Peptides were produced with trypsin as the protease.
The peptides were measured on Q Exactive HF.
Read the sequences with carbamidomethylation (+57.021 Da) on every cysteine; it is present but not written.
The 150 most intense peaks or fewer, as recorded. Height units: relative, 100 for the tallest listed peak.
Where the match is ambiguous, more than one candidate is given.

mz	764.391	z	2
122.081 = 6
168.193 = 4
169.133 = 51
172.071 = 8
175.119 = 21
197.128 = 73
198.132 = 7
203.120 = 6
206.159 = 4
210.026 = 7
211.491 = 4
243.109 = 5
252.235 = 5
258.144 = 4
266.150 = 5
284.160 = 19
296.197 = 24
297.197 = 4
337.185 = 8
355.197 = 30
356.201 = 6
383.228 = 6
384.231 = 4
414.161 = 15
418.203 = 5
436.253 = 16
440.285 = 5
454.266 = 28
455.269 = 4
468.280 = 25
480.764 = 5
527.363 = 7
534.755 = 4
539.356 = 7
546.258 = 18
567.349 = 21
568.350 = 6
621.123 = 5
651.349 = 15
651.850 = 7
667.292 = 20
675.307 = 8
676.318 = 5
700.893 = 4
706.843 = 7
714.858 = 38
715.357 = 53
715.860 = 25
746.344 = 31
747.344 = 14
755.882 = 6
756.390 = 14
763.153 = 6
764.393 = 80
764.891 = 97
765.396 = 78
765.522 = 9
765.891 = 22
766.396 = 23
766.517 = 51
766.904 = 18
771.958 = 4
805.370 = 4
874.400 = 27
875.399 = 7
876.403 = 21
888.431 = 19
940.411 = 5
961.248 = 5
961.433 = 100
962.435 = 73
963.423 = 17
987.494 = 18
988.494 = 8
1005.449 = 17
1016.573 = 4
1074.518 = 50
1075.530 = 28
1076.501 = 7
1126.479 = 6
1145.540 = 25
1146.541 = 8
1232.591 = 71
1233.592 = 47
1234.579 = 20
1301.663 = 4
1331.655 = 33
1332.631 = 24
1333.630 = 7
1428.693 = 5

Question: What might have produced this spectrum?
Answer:
1. VPVSAISQAEQQDR (0.99)

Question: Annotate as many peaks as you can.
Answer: 961.433 (y8), 764.891 (parent++ 13C), 764.393 (parent++), 765.396 (parent++ 13C2), 197.128 (b2), 962.435 (y8 13C), 1232.591 (y11), 715.357 (y13++ 13C), 169.133 (a2), 1074.518 (y9), 1233.592 (y11 13C), 714.858 (y13++), 1331.655 (y12), 746.344 (y6), 355.197 (PVSA internal), 454.266 (b5), 1075.530 (y9 13C), 874.400 (y7), 715.860 (y13++ 13C2), 468.280 (PVSAI internal), 296.197 (b3), 765.891 (parent++ 13C3), 567.349 (b6), 175.119 (y1), 284.160 (PVS internal), 546.258 (y4), 436.253 (b5-H2O), 747.344 (y6 13C), 675.307 (y5), 539.356 (a6), 198.132 (b2 13C), 875.399 (y7 13C), 568.350 (b6 13C), 383.228 (b4), 356.201 (PVSA internal 13C), 755.882 (parent-NH3++), 266.150 (PVS-H2O internal), 418.203 (y3), 455.269 (b5 13C), 258.144 (VSA internal), 297.197 (b3 13C)